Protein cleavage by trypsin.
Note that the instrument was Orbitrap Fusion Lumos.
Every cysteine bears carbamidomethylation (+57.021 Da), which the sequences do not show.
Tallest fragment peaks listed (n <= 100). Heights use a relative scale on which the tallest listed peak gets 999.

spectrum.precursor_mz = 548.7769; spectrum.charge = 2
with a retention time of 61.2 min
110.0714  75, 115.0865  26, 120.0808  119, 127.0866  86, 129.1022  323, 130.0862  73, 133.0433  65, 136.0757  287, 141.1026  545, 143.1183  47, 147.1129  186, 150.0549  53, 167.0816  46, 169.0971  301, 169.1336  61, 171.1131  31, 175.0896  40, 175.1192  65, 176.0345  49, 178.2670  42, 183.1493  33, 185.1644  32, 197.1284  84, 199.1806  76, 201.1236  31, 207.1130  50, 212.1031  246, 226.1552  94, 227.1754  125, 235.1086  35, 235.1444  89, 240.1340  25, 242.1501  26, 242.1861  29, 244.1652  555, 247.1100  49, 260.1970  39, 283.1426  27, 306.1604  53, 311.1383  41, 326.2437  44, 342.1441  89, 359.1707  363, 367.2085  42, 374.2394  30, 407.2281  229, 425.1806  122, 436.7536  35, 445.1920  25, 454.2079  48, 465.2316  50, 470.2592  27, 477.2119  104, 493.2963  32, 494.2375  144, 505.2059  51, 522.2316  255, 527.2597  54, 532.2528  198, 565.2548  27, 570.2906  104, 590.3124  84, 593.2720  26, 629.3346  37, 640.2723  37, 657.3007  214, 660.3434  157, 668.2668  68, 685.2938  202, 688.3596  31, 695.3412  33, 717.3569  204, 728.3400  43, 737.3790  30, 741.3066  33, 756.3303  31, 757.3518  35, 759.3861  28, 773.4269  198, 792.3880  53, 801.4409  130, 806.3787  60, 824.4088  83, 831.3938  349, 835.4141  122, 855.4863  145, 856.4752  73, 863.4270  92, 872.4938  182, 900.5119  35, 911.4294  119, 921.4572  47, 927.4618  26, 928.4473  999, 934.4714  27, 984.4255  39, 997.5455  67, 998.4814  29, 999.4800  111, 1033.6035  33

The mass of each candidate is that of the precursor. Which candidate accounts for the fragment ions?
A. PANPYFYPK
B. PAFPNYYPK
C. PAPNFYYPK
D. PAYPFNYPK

Answer: C

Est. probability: 0.99
Explained peaks:
147.1129: y1
244.1652: y2
407.2281: y3
570.2906: y4
717.3569: y5
831.3938: y6
928.4473: y7
999.4800: y8
169.0971: b2
527.2597: b5
129.1022: y1-H2O
130.0862: y1-NH3
226.1552: y2-H2O
911.4294: y7-NH3
141.1026: a2
359.1707: int PNF
425.1806: int NFY
522.2316: int PNFY
685.2938: int PNFYY
120.0808: F immonium
136.0757: Y immonium